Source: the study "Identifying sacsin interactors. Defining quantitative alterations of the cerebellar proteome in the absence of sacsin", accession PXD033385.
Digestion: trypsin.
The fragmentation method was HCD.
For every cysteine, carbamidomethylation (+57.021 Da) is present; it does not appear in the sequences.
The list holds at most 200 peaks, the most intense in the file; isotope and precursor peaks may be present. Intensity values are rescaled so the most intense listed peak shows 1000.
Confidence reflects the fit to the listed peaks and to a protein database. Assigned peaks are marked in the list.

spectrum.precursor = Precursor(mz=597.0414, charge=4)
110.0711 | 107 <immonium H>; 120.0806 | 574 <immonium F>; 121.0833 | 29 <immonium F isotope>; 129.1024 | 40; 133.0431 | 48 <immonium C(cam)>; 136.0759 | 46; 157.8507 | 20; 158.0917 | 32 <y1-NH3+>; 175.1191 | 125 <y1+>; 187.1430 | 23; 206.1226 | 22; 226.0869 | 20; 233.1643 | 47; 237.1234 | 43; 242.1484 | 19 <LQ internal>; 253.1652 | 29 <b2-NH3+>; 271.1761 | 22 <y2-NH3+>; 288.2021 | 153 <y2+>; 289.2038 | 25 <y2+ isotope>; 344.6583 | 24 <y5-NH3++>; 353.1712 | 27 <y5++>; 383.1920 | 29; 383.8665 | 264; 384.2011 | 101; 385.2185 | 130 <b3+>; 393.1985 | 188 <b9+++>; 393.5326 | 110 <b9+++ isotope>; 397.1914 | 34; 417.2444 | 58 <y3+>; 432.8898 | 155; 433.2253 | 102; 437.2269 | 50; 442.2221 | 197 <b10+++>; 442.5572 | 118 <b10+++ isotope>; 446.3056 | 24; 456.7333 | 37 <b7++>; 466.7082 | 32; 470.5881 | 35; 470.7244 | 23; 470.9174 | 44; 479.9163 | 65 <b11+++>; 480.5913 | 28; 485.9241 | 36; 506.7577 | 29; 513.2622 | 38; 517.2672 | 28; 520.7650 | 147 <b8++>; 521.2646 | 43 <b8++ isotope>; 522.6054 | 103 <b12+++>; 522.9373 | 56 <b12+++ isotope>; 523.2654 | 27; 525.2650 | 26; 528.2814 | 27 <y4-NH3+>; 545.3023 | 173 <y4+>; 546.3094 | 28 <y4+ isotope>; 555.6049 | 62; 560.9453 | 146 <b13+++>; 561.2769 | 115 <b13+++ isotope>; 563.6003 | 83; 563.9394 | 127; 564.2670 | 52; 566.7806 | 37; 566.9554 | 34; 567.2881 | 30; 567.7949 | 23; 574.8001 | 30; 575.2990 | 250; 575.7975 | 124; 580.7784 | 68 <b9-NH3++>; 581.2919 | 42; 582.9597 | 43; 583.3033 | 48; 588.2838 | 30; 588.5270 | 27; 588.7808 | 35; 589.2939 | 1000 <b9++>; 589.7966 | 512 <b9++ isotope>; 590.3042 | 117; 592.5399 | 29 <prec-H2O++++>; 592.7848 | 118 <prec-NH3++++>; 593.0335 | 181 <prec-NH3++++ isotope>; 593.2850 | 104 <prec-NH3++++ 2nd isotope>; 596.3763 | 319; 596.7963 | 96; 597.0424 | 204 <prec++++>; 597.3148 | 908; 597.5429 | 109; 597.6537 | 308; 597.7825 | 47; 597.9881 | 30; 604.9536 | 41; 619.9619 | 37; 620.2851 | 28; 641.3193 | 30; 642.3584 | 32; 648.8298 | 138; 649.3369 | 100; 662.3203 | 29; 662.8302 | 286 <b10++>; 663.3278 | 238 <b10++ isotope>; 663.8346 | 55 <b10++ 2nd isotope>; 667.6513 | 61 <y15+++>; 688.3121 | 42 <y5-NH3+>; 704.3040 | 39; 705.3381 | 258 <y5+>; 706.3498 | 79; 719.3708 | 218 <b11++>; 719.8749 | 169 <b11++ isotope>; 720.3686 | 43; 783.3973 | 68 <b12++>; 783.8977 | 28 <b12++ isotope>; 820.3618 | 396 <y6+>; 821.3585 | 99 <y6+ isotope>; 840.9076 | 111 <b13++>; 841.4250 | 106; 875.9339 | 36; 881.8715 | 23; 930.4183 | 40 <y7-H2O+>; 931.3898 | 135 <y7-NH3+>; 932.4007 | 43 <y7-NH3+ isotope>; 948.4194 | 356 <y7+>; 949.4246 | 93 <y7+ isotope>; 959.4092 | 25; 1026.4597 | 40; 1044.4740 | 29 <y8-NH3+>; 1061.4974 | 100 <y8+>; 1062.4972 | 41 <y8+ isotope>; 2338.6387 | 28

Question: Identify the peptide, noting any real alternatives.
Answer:
1. LRDNREQQHFLQDCQELR | 0.99

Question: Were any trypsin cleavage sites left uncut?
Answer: 2 found, after R2 and R5.

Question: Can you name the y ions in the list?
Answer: y1, y2, y3, y4, y5, y6, y7, y8 and y15.

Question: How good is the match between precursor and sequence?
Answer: That is an error of -1.6 ppm, since the calculated m/z is 597.0424.